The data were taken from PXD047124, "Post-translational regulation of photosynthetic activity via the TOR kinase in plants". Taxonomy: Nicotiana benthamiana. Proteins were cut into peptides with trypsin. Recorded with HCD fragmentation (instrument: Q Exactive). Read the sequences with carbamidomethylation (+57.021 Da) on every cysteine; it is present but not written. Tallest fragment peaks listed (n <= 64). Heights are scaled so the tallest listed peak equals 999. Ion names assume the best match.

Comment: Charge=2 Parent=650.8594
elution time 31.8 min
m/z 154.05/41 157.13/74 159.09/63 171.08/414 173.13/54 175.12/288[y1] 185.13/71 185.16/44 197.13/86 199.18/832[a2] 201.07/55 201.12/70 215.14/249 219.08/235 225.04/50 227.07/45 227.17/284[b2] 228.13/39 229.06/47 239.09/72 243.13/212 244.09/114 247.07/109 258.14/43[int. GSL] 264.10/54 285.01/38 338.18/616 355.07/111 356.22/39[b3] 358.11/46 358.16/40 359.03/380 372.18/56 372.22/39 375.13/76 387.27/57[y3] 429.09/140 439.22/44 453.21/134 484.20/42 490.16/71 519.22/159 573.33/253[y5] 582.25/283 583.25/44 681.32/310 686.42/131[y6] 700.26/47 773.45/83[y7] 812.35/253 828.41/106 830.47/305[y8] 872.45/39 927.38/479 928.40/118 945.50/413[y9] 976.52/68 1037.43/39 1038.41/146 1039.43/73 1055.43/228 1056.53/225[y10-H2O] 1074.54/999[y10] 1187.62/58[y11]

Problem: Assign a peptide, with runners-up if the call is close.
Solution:
1. LIEDGSLGELVR, firm, 99%

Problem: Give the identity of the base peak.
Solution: The signal at m/z 1074.54 corresponds to y10, namely the last 10 residues (EDGSLGELVR), charge 1+.